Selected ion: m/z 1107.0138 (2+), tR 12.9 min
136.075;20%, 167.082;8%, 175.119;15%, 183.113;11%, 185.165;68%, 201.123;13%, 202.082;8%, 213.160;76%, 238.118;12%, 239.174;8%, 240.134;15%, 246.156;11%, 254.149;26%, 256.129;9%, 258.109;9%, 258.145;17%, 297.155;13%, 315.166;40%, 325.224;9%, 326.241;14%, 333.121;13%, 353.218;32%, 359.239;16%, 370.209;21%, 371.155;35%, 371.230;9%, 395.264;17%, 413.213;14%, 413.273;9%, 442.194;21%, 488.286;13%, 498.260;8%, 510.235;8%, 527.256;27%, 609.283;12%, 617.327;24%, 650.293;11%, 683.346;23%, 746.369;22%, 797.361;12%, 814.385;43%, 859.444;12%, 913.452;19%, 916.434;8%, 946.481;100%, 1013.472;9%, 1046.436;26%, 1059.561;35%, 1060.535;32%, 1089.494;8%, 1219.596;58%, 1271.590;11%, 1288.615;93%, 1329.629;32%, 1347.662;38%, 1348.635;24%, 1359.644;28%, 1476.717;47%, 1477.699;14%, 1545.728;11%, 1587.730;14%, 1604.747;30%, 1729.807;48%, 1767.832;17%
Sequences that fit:
1) LSNMYQEQC(+57.02)ISLEEELAR (confidence 99%)
Modified residues: carbamidomethylation on C9
Molecular formula: C92H149N25O34S2
Calculated monoisotopic mass: 2212.0140 Da
Error: -0.4 ppm
Explained intensity: 39%
Backbone bonds with an ion: 16 of 17
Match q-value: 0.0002
Neutral mass: 2212.013 Da
Fragment matches: Imm-Y = 136.075, y1 = 175.119, b2-18 = 183.113, b2 = 201.123, y2 = 246.156, b3-18 = 297.155, b3 = 315.166, internal-SNM = 333.121, y3 = 359.239, y4 = 488.286, y5 = 617.327, y6 = 746.369, y7 = 859.444, y8 = 946.481, y9 = 1059.561, y10 = 1219.596, y11-18 = 1329.629, y11 = 1347.662, y12 = 1476.717, y13-17 = 1587.730, y13 = 1604.747, y14 = 1767.832

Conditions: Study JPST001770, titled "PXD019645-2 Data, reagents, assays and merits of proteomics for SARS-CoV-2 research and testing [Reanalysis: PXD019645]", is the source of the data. Enzyme used for proteolysis: trypsin. Acquired on Orbitrap Fusion Lumos.